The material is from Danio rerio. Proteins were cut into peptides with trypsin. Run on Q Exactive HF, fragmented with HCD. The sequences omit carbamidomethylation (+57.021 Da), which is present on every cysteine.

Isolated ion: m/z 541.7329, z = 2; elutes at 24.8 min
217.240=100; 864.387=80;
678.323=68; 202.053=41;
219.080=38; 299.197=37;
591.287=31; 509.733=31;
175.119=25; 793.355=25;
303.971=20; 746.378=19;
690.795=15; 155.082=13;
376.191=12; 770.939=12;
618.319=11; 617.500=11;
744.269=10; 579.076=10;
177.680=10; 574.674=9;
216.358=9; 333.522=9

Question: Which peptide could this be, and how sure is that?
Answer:
1. AM[+15.9949]ADSPGFDR [near certain, 99%]

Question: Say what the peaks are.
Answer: [(155.082, "b2-CH4SO"), (175.119, "y1"), (219.080, "b2"), (509.733, "precursor-CH4SO++"), (591.287, "y5"), (678.323, "y6"), (793.355, "y7"), (864.387, "y8")]

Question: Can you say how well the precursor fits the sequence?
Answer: The deviation from the calculated m/z of 541.7322 is +1.3 ppm.

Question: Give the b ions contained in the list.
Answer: b2.

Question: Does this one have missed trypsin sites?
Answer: Missed sites: 0.

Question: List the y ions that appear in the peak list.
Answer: y1, y5, y6, y7 and y8.